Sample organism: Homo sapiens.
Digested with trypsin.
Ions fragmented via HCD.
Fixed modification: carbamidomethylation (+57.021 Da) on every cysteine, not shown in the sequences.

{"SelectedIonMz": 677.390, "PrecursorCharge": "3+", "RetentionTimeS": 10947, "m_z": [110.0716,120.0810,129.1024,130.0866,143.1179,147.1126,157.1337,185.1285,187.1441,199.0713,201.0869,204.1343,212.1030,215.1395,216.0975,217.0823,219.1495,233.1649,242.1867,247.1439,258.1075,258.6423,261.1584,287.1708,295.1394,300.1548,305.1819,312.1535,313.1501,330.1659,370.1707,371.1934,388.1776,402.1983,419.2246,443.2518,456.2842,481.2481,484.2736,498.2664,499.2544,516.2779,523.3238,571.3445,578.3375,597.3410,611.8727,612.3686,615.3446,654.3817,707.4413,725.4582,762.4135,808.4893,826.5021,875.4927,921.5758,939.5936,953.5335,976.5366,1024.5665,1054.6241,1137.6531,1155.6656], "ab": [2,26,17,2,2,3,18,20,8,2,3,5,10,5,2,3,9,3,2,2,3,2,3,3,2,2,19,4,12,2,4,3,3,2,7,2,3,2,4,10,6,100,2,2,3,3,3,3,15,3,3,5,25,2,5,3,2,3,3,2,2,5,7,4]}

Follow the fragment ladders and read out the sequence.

Neutral precursor mass: 2029.148 Da, from m/z 677.390 at charge 3+.

y ions in order from the C-terminus, measured from water plus a proton (19.018):
y1 147.1126: +128.0948 = K
y2 204.1343: +57.0217 = G
y3 305.1819: +101.0476 = T
y4 419.2246: +114.0427 = N
y5 516.2779: +97.0533 = P
y6 615.3446: +99.0667 = V
y7 762.4135: +147.0689 = F
y8 875.4927: +113.0792 = L/I
y9 976.5366: +101.0439 = T
Gap between the last y ion and the whole peptide (MH+): 1053.62 = a gap, left open

Starting from a proton (1.007), the b series reads from the N-terminus:
b2 185.1285: +184.1212 = a gap (could be A + L/I, in either order)
b? 371.1934: +186.0649 = a gap (could be W, or A + D, or E + G, in either order)
b? 484.2736: +113.0802 = L/I
b? 612.3686: +128.0950 = K
b? 725.4582: +113.0896 = L/I
b? 826.5021: +101.0439 = T
b? 939.5936: +113.0915 = L/I
b? 1054.6241: +115.0305 = D
b? 1155.6656: +101.0415 = T

Partial sequence: [184.1212 Da][186.0649 Da]LKLTLDTLFVPNTGK. I and L are not distinguished.

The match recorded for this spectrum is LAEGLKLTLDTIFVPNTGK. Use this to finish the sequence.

184.1212 = LA (calculated 184.121)
186.0649 = EG (calculated 186.064)
The peptide's calculated mass is 2029.146 Da.

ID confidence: very strong
Marked peaks:
* 120.0810 = imm F
* 129.1024 = y1-18
* 130.0866 = y1-17
* 147.1126 = y1
* 157.1337 = a2
* 185.1285 = b2
* 187.1441 = LT-28 internal
* 199.0713 = DT-18 internal
* 201.0869 = AE internal
* 204.1343 = y2
* 212.1030 = PN internal
* 215.1395 = LT internal
* 216.0975 = NT internal
* 217.0823 = DT internal
* 219.1495 = FV-28 internal
* 233.1649 = IF-28 internal
* 242.1867 = LK internal
* 247.1439 = FV internal
* 258.1075 = AEG internal
* 258.6423 = y5^2+
* 261.1584 = IF internal
* 287.1708 = y3-18
* 295.1394 = PNT-18 internal
* 300.1548 = EGL internal
* 305.1819 = y3
* 312.1535 = TLD-18 internal
* 313.1501 = PNT internal
* 330.1659 = TLD internal
* 370.1707 = PNTG internal
* 371.1934 = b4
* 402.1983 = y4-17
* 419.2246 = y4
* 443.2518 = LTLD internal
* 456.2842 = a5
* 484.2736 = b5
* 498.2664 = y5-18
* 499.2544 = y5-17
* 516.2779 = y5
* 578.3375 = b11^2+
* 597.3410 = y6-18
* 612.3686 = b6
* 615.3446 = y6
* 707.4413 = b7-18
* 725.4582 = b7
* 762.4135 = y7
* 808.4893 = b8-18
* 826.5021 = b8
* 875.4927 = y8
* 921.5758 = b9-18
* 939.5936 = b9
* 976.5366 = y9
* 1054.6241 = b10
* 1137.6531 = b11-18
* 1155.6656 = b11